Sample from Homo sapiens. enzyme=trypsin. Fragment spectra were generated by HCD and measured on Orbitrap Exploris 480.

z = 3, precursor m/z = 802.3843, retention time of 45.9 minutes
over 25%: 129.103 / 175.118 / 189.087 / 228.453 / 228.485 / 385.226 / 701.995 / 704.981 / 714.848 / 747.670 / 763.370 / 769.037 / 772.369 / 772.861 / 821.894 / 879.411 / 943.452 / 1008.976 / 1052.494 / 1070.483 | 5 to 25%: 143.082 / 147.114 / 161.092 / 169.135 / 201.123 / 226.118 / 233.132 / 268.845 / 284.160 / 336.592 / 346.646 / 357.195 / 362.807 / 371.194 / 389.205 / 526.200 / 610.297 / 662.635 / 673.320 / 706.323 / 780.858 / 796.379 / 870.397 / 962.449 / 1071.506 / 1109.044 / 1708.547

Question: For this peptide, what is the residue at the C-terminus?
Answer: R, that is, arginine.

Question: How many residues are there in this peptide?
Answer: 21 residues in total.

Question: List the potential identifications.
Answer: TSLSMKDVDQETGEDLNPNRR 99%

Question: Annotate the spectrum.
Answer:
m/z 161.092: a(2)
m/z 175.118: y(1)
m/z 189.087: b(2)
m/z 201.123: int SL
m/z 284.160: b(3)-H2O
m/z 371.194: b(4)-H2O
m/z 385.226: y(6) 2+
m/z 389.205: b(4)
m/z 701.995: y(18) 3+
m/z 714.848: y(12) 2+
m/z 763.370: b(7)
m/z 772.369: y(13) 2+
m/z 796.379: parent-H2O 3+
m/z 821.894: y(14) 2+
m/z 870.397: y(15)-H2O 2+
m/z 879.411: y(15) 2+
m/z 943.452: y(16) 2+
m/z 1008.976: y(17) 2+
m/z 1052.494: y(18) 2+
m/z 1109.044: y(19) 2+